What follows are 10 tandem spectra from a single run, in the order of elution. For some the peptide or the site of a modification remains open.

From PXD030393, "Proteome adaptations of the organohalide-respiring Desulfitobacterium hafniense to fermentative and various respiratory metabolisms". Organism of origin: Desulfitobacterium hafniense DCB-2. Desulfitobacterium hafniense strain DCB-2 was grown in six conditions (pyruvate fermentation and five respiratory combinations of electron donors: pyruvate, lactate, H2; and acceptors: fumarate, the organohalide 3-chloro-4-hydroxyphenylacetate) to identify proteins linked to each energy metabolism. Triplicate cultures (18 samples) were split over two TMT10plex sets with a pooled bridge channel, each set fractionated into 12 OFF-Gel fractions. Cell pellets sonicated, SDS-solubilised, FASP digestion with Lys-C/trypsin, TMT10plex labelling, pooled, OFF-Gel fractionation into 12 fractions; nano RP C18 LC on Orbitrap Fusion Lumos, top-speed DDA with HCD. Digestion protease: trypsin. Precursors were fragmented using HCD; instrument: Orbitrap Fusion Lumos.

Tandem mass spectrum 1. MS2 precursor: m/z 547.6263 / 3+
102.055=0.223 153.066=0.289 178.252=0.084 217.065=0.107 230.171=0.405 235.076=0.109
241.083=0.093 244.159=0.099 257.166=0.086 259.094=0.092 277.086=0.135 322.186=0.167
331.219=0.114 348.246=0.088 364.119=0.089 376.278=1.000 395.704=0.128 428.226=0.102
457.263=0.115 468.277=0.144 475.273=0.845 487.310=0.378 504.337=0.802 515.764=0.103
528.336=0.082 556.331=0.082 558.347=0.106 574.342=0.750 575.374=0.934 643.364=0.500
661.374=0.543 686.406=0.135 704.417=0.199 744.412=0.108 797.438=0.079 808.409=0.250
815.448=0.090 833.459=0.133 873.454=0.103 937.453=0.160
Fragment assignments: immonium E at 102.055 | tag ion at 230.171 | int(EE-H2O) at 241.083 | y2-NH3^2 at 244.159 | int(EE) at 259.094 | b1 at 331.219 | y1 at 376.278 | y2-NH3 at 487.310 | y2 at 504.337 | b3 at 558.347 | y3 at 575.374 | y4-H2O at 686.406 | y4 at 704.417 | b5 at 808.409 | y5-H2O at 815.448 | y5 at 833.459 | b6 at 937.453
Potential peptides:
1. (+229.16)-TQVSM(+31.99)EEAQK(+229.16)	85%

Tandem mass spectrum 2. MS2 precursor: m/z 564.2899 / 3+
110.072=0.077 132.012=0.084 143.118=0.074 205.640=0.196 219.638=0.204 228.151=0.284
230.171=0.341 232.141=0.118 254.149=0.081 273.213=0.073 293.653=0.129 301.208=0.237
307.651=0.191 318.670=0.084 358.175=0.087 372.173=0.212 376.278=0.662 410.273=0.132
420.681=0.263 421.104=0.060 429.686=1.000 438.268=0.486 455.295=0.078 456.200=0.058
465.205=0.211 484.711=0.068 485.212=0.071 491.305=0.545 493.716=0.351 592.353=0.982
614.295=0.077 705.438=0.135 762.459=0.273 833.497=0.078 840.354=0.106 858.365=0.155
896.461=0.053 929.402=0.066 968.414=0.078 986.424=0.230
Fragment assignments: immonium H at 110.072 | tag ion at 230.171 | a1 at 273.213 | b1 at 301.208 | b3^2 at 307.651 | b4^2 at 372.173 | y1 at 376.278 | b5-H2O^2 at 420.681 | b5^2 at 429.686 | b6-H2O^2 at 456.200 | b6^2 at 465.205 | b7-H2O^2 at 484.711 | b7-H2O^2 isotope at 485.212 | y2 at 491.305 | b7^2 at 493.716 | y3 at 592.353 | b3 at 614.295 | y4 at 705.438 | y5 at 762.459 | y6 at 833.497 | b5-H2O at 840.354 | b5 at 858.365 | b6 at 929.402 | b7-H2O at 968.414 | b7 at 986.424
Potential peptides:
1. (+229.16)-AH(+15.99)C(+57.02)EDAGLTDK(+229.16)	70%

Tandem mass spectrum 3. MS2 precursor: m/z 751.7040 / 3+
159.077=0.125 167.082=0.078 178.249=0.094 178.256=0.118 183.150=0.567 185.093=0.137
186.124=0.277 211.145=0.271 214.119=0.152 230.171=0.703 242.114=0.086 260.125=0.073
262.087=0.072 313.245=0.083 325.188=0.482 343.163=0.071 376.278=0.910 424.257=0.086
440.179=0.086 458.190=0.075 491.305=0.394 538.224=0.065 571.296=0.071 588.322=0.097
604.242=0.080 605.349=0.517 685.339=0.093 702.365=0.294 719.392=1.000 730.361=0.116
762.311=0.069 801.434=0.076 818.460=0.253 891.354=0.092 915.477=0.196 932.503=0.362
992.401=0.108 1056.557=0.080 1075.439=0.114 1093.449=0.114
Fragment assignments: b2 at 159.077 | int(PI-CO) at 183.150 | int(NV-CO) at 186.124 | int(PI) at 211.145 | int(NV) at 214.119 | tag ion at 230.171 | b3-H2O at 242.114 | b3 at 260.125 | int(NM(+15.99)) at 262.087 | int(PIN) at 325.188 | b4-H2O at 343.163 | y1 at 376.278 | int(PINV) at 424.257 | b5-NH3 at 458.190 | y2 at 491.305 | y3-NH3 at 588.322 | b6-H2O at 604.242 | y3 at 605.349 | y4-NH3 at 702.365 | y4 at 719.392 | b8-H2O at 762.311 | y5-NH3 at 801.434 | y5 at 818.460 | b9-H2O at 891.354 | y6-NH3 at 915.477 | y6 at 932.503 | b10-H2O at 992.401 | b11-H2O at 1093.449
Potential peptides:
1. TGTTNM(+15.99)GTETTPINVNNDK(+229.16)	90%

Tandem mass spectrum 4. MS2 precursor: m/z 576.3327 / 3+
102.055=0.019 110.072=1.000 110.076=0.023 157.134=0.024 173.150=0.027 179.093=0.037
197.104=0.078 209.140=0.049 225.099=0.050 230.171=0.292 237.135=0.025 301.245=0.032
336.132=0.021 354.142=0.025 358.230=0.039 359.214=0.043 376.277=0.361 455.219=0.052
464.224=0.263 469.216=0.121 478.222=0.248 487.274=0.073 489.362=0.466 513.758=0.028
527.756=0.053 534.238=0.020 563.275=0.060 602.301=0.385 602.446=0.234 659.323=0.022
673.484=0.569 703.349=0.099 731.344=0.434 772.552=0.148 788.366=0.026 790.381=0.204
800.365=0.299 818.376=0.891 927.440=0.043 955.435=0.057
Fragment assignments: immonium E at 102.055 | immonium H at 110.072 | int(SH-CO) at 197.104 | int(HV-CO) at 209.140 | int(SH) at 225.099 | tag ion at 230.171 | int(HV) at 237.135 | int(ESH-H2O) at 336.132 | int(ESH) at 354.142 | b1 at 359.214 | y1 at 376.277 | b6-H2O^2 at 469.216 | b6^2 at 478.222 | b2 at 487.274 | y2 at 489.362 | b7^2 at 527.756 | b8^2 at 563.275 | b3 at 602.301 | y3 at 602.446 | y4 at 673.484 | a4 at 703.349 | b4 at 731.344 | y5 at 772.552 | a5 at 790.381 | b5-H2O at 800.365 | b5 at 818.376 | a6 at 927.440 | b6 at 955.435
Potential peptides:
1. (+229.16)-Q(+0.98)QDESHVAILK(+229.16)	55%
2. (+229.16)-QQ(+0.98)DESHVAILK(+229.16)	45%
The site of the modification is ambiguous.

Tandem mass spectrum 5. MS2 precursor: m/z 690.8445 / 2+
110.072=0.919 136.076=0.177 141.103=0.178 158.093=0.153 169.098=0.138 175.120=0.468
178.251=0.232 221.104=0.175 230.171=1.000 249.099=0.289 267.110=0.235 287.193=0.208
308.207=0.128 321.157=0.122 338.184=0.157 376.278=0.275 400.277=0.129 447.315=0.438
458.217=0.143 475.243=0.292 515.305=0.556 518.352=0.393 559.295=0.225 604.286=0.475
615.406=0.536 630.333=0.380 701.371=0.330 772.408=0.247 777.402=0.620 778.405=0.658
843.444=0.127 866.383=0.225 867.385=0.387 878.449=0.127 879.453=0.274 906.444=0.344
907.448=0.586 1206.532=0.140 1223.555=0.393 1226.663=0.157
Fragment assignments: immonium H at 110.072 | immonium Y at 136.076 | y1-NH3 at 158.093 | y1 at 175.120 | tag ion at 230.171 | b1 at 287.193 | y2-NH3 at 321.157 | y2 at 338.184 | b2 at 400.277 | y3-NH3 at 458.217 | y3 at 475.243 | b3 at 515.305 | y4 at 604.286 | b5 at 777.402 | y6 at 866.383 | a6 at 878.449 | b6 at 906.444
Potential peptides:
1. (+229.16)-GLDFDEHYR	99%

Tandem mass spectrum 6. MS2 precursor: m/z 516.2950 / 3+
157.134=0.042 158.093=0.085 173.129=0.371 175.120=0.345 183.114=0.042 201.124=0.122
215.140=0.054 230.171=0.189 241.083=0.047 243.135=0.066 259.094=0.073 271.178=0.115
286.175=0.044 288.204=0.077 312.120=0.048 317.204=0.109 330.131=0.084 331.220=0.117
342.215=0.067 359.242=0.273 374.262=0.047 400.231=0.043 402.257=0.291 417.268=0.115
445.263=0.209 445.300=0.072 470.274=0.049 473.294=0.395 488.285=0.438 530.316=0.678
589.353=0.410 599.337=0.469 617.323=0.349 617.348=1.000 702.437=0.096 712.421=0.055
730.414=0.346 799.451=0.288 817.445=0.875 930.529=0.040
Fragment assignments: y1-NH3 at 158.093 | int(SI-CO) at 173.129 | y1 at 175.120 | int(SI-H2O) at 183.114 | int(SI) at 201.124 | int(LE-CO) at 215.140 | tag ion at 230.171 | int(EE-H2O) at 241.083 | int(LE) at 243.135 | int(EE) at 259.094 | y2-NH3 at 271.178 | y2 at 288.204 | int(EEA-H2O) at 312.120 | int(EEA) at 330.131 | b1 at 331.220 | y3-NH3 at 342.215 | y3 at 359.242 | a2 at 374.262 | b2 at 402.257 | a3 at 445.300 | y4-H2O at 470.274 | b3 at 473.294 | y4 at 488.285 | b4 at 530.316 | a5 at 589.353 | b5-H2O at 599.337 | y5 at 617.323 | b5 at 617.348 | b6-H2O at 712.421 | y6 at 730.414 | b7-H2O at 799.451 | y7 at 817.445
Potential peptides:
1. (+229.16)-TAAGSISLEEALR	85%
2. (+229.16)-TAAGSLSLEEALR	15%
The I/L forms fit the peaks equally well.

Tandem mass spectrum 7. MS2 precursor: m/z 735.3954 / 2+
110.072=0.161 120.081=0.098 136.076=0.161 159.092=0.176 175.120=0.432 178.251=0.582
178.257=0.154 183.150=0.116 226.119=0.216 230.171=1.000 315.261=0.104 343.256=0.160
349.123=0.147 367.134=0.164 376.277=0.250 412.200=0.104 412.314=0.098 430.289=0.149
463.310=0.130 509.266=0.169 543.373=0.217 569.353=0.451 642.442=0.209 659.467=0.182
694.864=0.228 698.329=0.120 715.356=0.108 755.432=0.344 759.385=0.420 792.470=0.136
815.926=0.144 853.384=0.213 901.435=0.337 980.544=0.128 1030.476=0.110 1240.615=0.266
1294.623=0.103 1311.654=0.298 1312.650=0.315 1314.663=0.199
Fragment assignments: immonium W at 159.092 | y1 at 175.120 | tag ion at 230.171 | int(WPQ) at 412.200 | a2 at 412.314 | b3 at 569.353 | y5-NH3 at 698.329 | y5 at 715.356 | b4 at 755.432 | y6 at 901.435 | b6 at 980.544 | y7 at 1030.476
Potential peptides:
1. (+229.16)-PLEWPQWER	99%

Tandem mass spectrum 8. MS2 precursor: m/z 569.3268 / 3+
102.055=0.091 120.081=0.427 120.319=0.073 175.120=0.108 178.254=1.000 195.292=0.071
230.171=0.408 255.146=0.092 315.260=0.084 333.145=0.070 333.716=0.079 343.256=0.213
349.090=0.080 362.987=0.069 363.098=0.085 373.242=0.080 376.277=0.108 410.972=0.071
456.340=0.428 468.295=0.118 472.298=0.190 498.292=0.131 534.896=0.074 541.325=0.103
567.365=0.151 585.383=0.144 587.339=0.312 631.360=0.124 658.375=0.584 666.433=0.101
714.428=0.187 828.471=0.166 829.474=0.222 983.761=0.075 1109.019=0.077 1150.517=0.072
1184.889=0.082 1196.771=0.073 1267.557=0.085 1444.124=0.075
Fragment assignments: immonium E at 102.055 | immonium F at 120.081 | y1 at 175.120 | tag ion at 230.171 | y2-NH3 at 255.146 | a1 at 315.260 | b1 at 343.256 | y4-CH4SO at 468.295 | b2 at 472.298 | y5-CH4SO at 567.365 | b3 at 585.383 | y5 at 631.360 | y6-CH4SO at 666.433 | b4 at 714.428 | b5 at 828.471 | b5 isotope at 829.474
Potential peptides:
1. (+229.16)-LELENFVVM(+15.99)IPR at M+1	99%

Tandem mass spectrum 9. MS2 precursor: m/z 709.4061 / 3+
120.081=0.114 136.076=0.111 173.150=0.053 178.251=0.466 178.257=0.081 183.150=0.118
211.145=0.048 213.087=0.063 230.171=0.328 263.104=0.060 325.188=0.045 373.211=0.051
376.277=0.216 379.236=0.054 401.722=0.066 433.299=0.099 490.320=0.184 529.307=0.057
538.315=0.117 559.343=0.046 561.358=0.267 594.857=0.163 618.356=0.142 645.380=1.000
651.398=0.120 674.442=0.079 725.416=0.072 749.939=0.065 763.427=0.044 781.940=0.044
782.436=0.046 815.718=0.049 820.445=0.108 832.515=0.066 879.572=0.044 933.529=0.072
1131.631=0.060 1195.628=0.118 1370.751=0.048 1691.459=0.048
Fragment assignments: immonium F at 120.081 | tag ion at 230.171 | int(FD) at 263.104 | y1 at 376.277 | y2 at 490.320 | y3 at 561.358 | y4 at 674.442 | b5 at 763.427 | b6 at 820.445 | y6 at 832.515 | b7 at 933.529 | b9 at 1195.628
Potential peptides:
1. (+229.16)-VLGM(+31.99)TGIFDVGTLANK(+229.16)	85%

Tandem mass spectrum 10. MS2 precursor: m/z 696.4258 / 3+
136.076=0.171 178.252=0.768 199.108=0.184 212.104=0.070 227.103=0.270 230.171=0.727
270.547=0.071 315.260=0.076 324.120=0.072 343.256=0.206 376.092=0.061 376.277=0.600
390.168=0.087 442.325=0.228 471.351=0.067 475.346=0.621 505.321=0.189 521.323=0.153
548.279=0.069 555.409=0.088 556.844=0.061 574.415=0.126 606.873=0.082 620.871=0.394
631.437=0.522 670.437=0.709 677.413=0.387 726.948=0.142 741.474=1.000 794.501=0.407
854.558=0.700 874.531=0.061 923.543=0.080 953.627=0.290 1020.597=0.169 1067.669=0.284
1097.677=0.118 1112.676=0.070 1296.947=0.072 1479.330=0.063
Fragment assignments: immonium Y at 136.076 | int(PE-CO) at 199.108 | int(NP) at 212.104 | int(PE) at 227.103 | tag ion at 230.171 | a1 at 315.260 | b1 at 343.256 | y1 at 376.277 | int(PEY) at 390.168 | b2 at 442.325 | y2 at 475.346 | b3 at 555.409 | y3 at 574.415 | y4 at 631.437 | b4 at 670.437 | b5 at 741.474 | y5 at 794.501 | b6 at 854.558 | y6 at 923.543 | b7 at 953.627 | y7 at 1020.597 | b8 at 1067.669
Potential peptides:
1. (+229.16)-LVLDALVNPEYGVVK(+229.16)	99%